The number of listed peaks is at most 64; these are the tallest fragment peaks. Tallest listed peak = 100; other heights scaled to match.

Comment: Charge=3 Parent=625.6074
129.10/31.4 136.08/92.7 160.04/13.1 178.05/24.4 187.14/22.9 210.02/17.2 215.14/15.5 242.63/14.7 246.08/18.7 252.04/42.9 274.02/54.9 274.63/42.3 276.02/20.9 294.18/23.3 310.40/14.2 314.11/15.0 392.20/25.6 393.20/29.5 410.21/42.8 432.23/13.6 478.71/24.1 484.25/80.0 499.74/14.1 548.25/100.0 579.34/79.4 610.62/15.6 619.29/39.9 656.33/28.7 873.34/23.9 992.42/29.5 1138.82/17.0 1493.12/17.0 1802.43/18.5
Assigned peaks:
ion	m/z
y4	548.25
Imm-Y	136.08
y4-CH4SO	484.25
y4^2+	274.63
y5	619.29
b9	992.42
y6-CH4SO	656.33
b8-H2O	873.34
y4-CH4SO^2+	242.63
Candidates:
#1 DSNDKETTTYTAPEM[Oxidation]R (confidence 60%)
Neutral mass: 1873.800 Da

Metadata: Sample from Flavobacterium johnsoniae. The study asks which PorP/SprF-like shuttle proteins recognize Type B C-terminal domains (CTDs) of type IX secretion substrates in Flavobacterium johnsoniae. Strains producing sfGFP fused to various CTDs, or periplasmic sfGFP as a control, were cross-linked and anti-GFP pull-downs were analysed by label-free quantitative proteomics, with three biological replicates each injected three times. Sample details: strain: CJ1827 (streptomycin-resistant derivative of ATCC 17061); material: cell lysate; medium: Casitone Yeast Extract (CYE); extract: anti-GFP co-immunoprecipitation after DSSO cross-linking. Digestion enzyme: trypsin. Instrument = Q Exactive Plus. These are deconvoluted peaks, so an ion of higher charge, the precursor included, can appear at its 1+ m/z.